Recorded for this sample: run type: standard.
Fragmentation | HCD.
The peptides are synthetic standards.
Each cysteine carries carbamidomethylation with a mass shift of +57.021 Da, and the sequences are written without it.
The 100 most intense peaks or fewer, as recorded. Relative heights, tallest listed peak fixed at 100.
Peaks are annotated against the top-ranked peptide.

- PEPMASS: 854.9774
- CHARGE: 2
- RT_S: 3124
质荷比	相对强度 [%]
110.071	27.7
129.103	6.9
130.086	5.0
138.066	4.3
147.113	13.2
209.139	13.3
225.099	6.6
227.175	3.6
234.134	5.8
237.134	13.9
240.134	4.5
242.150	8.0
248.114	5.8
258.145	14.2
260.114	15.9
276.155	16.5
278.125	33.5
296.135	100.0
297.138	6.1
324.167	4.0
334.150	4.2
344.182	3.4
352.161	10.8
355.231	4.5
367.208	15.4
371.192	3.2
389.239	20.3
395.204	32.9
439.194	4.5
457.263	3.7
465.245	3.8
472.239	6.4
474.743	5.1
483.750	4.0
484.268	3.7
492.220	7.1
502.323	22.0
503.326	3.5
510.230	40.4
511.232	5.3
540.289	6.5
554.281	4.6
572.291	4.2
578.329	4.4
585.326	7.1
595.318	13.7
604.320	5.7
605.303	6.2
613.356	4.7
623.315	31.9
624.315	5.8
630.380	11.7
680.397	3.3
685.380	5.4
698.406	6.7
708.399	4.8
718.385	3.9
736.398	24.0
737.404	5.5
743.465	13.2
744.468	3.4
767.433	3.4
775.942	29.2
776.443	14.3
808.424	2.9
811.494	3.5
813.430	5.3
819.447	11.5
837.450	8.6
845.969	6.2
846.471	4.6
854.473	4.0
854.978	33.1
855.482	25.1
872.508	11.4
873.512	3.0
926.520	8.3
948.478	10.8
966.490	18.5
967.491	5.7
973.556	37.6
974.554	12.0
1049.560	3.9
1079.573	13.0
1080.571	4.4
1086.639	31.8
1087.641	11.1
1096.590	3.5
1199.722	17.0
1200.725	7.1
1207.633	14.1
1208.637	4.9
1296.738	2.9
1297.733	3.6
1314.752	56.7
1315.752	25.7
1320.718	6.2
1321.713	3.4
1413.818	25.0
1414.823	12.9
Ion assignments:
  147.113 y1 +K
  276.155 y2 +E
  389.239 y3 +L
  502.323 y4 +L
  630.380 y5 +Q
  743.465 y6 +L
  872.508 y7 +E
  973.556 y8 +T
  1086.639 y9 +L
  1199.722 y10 +L
  1314.752 y11 +D
  1413.818 y12 +V
  775.942 y13^2+ +H
  296.135 b3 +ASH
  395.204 b4 +V
  510.230 b5 +D
  623.315 b6 +L
  736.398 b7 +L
  837.450 b8 +T
  966.490 b9 +E
  483.750 b9^2+
  1079.573 b10 +L
  540.289 b10^2+
  1207.633 b11 +Q
  604.320 b11^2+
  1320.718 b12 +L
  129.103 y1-H2O
  130.086 y1-NH3
  258.145 y2-H2O
  613.356 y5-NH3
  1296.738 y11-H2O
  1297.733 y11-NH3
  698.406 y12-H2O^2+
  767.433 y13-NH3^2+
  278.125 b3-H2O
  492.220 b5-H2O
  605.303 b6-H2O
  718.385 b7-H2O
  948.478 b9-H2O
  474.743 b9-H2O^2+
  595.318 b11-H2O^2+
  708.399 b13-H2O^2+
  367.208 a4
  845.969 parent-H2O^2+
  854.978 parent^2+
  209.139 int. HV-CO
  225.099 int. SH
  227.175 int. LL
  237.134 int. HV
  242.150 int. LQ
  324.167 int. SHV
  344.182 int. LTE
  352.161 int. HVD
  355.231 int. LQL
  371.192 int. ELQ
  439.194 int. SHVD
  457.263 int. LLTE
  465.245 int. HVDL
  472.239 int. TELQ
  110.071 immonium H
  297.138 b3 isotope
  503.326 y4 isotope
  511.232 b5 isotope
  624.315 b6 isotope
  737.404 b7 isotope
  744.468 y6 isotope
  776.443 y13^2+ isotope
  846.471 parent-H2O^2+ isotope
  855.482 parent^2+ isotope
  873.512 y7 isotope
  967.491 b9 isotope
  974.554 y8 isotope
  1080.571 b10 isotope
  1087.641 y9 isotope
  1200.725 y10 isotope
  1208.637 b11 isotope
  1315.752 y11 isotope
  1321.713 b12 isotope
  1414.823 y12 isotope
Best match: ASHVDLLTELQLLEK
Confidence in the match: 99%
Mods: none | Elemental formula: C76H129N19O25 | Monoisotopic mass: 1707.9407 Da | Precursor mass error: -0.3 ppm | Precursor neutral mass: 1707.940 Da | Order not fixed by the main ion series: A1-S2